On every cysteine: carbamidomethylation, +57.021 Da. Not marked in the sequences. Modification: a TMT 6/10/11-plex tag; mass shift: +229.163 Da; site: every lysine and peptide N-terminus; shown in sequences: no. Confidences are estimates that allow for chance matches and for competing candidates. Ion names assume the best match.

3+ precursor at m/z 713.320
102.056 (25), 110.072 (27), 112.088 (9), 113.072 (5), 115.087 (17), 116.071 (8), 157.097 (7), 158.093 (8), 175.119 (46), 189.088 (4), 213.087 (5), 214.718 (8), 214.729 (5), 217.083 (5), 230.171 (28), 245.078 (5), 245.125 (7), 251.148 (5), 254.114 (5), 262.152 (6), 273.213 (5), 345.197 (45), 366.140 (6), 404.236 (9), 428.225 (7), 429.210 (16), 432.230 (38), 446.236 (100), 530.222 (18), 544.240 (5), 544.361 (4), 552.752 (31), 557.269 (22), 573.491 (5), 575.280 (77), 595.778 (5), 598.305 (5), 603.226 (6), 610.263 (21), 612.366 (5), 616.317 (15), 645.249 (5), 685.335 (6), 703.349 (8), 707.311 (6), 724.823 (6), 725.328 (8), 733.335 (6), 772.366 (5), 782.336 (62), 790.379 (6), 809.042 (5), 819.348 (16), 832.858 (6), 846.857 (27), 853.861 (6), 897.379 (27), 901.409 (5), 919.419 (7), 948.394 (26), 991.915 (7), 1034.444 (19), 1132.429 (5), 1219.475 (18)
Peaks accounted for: y1 +R at 175.119, y2 +S at 262.152, y4 +PS at 446.236, y5 +E at 575.280, y7 +ED at 819.348, y8 +E at 948.394, y9++ +R at 552.752, y10++ +D at 610.263, y15++ at 853.861, y16++ +S at 897.379, b1 +D at 345.197, b2 +S at 432.230, b4 +PS at 616.317, b5 +S at 703.349, b6 +S at 790.379, b7 +E at 919.419, b8 +D at 1034.444, b9++ +R at 595.778, b11++ +EE at 724.823, b12++ +D at 782.336, b13++ +E at 846.857, y1-NH3 at 158.093, y2-NH3 at 245.125, y4-H2O at 428.225, y4-NH3 at 429.210, y5-H2O at 557.269, y9-NH3++ at 544.240, b4-H2O at 598.305, b5-H2O at 685.335, b6-H2O at 772.366, b7-H2O at 901.409, a2 at 404.236, prec-H2O+++ at 707.311, int SE-CO at 189.088, int SE at 217.083, int ED at 245.078, int EDRE at 530.222, int PSSSED at 603.226, imm E at 102.056, imm R-NH3 at 112.088, tag ion at 230.171, b11++ isotope at 725.328
Shortlist:
* DSPSSSEDREEDEPSSR, probability 0.99
Theoretical neutral mass: 2136.9246 Da
Bonds covered: 14 of 16
Species: Mus musculus
Neutral mass: 2136.938 Da

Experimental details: Organism(s): Mus musculus. Experimental condition: material: skeletal muscle. The digesting enzyme was trypsin. These spectra were measured on Q Exactive HF.